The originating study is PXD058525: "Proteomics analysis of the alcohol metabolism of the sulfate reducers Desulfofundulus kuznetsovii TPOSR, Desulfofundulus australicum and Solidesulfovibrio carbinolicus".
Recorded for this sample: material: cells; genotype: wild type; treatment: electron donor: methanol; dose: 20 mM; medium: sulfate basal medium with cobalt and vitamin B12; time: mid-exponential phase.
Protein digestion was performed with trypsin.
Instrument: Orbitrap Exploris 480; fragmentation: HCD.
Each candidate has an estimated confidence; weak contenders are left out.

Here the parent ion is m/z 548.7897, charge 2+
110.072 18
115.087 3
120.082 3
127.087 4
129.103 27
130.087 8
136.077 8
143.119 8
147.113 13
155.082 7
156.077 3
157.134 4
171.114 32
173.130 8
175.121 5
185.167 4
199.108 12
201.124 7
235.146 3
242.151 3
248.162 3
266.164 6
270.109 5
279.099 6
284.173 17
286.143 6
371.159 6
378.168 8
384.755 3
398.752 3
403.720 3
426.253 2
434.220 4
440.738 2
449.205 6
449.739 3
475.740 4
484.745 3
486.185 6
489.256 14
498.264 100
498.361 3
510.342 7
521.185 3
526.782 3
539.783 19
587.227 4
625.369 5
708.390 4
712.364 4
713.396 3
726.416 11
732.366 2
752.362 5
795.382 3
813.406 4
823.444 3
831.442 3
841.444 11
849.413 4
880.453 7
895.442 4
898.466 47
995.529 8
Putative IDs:
- TPGDTDLLHK, probability 99%
PTMs: none | Elemental formula: C47H77N13O17 | Precursor mass error: +8.0 ppm | Intensity explained: 73% | Bonds covered: 8 of 9 | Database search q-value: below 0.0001 | From protein: Chemotaxis protein CheA (C3Y92_11455, A0A4V0YQX3) | Observed mass: 1095.565 Da
Annotated peaks:
ion	m/z
y9^2	498.264
y8	898.466
a2	171.114
y1-H2O	129.103
parent-H2O^2	539.783
imm. H	110.072
y2	284.173
y9-H2O^2	489.256
y1	147.113
b2	199.108
y6	726.416
y7	841.444
y9	995.529
y1-NH3	130.087
int(PG)	155.082
y4	510.342
y8-H2O	880.453
y2-H2O	266.164
int(PGDTD)	486.185
b4	371.159
int(PGD)	270.109
y5	625.369
int(PG-CO)	127.087
b6	587.227
b9^2	475.740
b8	813.406
y8^2	449.739
y7-H2O	823.444